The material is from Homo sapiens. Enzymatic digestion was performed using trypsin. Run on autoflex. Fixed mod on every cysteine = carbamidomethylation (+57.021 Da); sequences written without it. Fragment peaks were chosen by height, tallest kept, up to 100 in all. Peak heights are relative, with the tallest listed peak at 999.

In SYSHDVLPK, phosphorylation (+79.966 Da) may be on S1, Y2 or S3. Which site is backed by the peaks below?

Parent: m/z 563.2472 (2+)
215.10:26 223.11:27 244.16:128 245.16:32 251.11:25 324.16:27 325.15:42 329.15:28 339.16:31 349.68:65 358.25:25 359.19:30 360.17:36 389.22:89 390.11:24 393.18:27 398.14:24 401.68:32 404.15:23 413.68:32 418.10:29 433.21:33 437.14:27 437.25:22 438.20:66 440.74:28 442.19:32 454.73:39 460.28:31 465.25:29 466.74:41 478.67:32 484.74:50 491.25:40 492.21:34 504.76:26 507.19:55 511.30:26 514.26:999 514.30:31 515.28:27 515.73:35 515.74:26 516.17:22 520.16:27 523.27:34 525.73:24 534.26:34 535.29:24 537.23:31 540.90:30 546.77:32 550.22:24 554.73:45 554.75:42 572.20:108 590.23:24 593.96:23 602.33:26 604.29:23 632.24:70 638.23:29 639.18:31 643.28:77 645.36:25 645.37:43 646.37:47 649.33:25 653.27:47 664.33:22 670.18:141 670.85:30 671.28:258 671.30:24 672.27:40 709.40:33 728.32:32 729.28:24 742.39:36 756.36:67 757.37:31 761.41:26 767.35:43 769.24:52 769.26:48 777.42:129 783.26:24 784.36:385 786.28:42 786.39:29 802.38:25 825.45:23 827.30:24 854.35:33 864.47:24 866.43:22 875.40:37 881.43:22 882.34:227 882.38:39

The modified site is S3, giving SYS[Phospho]HDVLPK. When tested against b2 at 251.11, y7 2+ at 438.20 and y7 at 875.40, the placement at S3 holds and the placement at Y2 does not. Supporting ion data: b2 at 251.11, y7 2+ at 438.20 and y7 at 875.40. Fit: S3, not S1.

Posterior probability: 99%
Matched peaks: p-H3PO4 2+ 514.26 | b7-H3PO4 784.36 | b6-H3PO4 671.28 | b7 882.34 | b5 670.18 | y7-H3PO4 777.42 | y2 244.16 | b5-H3PO4 572.20 | y7-H3PO4 2+ 389.22 | y7 2+ 438.20 | b6 769.26 | p-NH3 2+ 554.75 | y7 875.40 | b3 418.10 | internal-HDVL 465.25 | a2 223.11 | internal-DV 215.10 | b2 251.11 | a3 390.11 | b8-H3PO4 881.43